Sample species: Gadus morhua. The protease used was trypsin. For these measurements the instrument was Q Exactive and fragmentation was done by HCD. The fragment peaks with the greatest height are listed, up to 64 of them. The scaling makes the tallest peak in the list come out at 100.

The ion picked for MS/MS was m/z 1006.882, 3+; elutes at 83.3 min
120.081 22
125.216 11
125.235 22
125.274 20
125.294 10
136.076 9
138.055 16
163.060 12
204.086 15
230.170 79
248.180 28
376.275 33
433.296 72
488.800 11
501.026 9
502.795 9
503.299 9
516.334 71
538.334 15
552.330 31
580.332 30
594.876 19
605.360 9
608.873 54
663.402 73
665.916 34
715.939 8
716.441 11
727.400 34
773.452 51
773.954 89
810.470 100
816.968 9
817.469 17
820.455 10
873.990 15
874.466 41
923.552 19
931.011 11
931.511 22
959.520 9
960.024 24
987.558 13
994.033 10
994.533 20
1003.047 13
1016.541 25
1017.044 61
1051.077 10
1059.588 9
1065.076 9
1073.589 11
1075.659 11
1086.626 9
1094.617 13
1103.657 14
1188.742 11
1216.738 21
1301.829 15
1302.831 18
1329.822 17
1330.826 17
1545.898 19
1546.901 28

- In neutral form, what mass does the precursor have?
  In daltons, 3017.624, from (m/z − 1.00728) × 3.

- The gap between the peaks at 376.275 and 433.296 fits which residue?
  Gap: 57.021 | Match: glycine (G) | Residue mass: 57.021

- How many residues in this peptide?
  A total of 22 residues.

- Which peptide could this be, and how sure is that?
  * (tmt)-FNRPFIVLITDSNNGNIFFM(ox)GK(tmt): firm, 99%

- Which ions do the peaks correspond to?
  {"120.081": "Imm-F", "230.170": "intact tag", "376.275": "y1", "433.296": "y2", "502.795": "b6^2", "503.299": "b6^2+i", "516.334": "y3-CH4SO", "552.330": "b7^2", "580.332": "y3", "608.873": "b8^2", "663.402": "y4-CH4SO", "715.939": "b10^2", "716.441": "b10^2+i", "727.400": "y4", "773.452": "b11^2", "773.954": "b11^2+i", "810.470": "y5-CH4SO", "816.968": "b12^2", "817.469": "b12^2+i", "873.990": "b13^2", "874.466": "y5", "923.552": "y6-CH4SO", "931.011": "b14^2", "931.511": "b14^2+i", "959.520": "b15^2", "987.558": "y6", "1016.541": "b16^2", "1075.659": "a7", "1086.626": "b7-NH3", "1094.617": "y8-CH4SO", "1103.657": "b7", "1188.742": "a8", "1216.738": "b8", "1301.829": "a9", "1302.831": "a9+i", "1329.822": "b9", "1330.826": "b9+i", "1545.898": "b11", "1546.901": "b11+i"}

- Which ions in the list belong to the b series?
  b6, b7, b8, b9, b10, b11, b12, b13, b14, b15 and b16.

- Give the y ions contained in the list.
  y1, y2, y3, y4, y5 and y6.

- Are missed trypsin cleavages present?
  Count: 0.

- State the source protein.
  Thyroxine-binding globulin (LOC115553729, A0A8C4ZNP4), residues 391 to 412.